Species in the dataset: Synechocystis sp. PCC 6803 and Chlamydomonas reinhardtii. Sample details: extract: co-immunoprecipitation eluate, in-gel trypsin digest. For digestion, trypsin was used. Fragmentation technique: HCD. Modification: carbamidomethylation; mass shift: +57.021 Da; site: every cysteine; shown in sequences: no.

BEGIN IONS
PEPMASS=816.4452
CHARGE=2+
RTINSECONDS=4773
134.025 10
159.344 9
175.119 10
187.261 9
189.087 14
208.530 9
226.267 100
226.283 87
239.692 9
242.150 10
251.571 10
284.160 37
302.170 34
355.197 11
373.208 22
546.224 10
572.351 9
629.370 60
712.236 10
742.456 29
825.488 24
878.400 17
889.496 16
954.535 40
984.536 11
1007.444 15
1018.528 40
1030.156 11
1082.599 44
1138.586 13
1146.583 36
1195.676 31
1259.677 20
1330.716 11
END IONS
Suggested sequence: TSLALQEM[Oxidation]IGGLQVR [very high, 99%]
Modified residues: oxidation on M8 | Formula: C69H122N20O23S | Calculated monoisotopic mass: 1630.8712 Da | Precursor mass error: +2.8 ppm | Share of listed intensity explained: 60% | Bond coverage: 10 of 14 | Protein: Uncharacterized protein (CHLRE_11g468050v5, A0A2K3D836) | Protein positions: 271-285 | Organism: Chlamydomonas reinhardtii | Neutral mass: 1630.876 Da | Order taken from the database: T1-S2, G11-V14
Interpreted peaks: y1 175.119 | b2 189.087 | LQ internal 242.150 | b3-H2O 284.160 | b3 302.170 | b4-H2O 355.197 | b4 373.208 | y5 572.351 | y6 629.370 | y7 742.456 | y8-CH4SO 825.488 | y8 889.496 | y9-CH4SO 954.535 | y9 1018.528 | y10-CH4SO 1082.599 | y10 1146.583 | y11-CH4SO 1195.676 | y11 1259.677 | y12 1330.716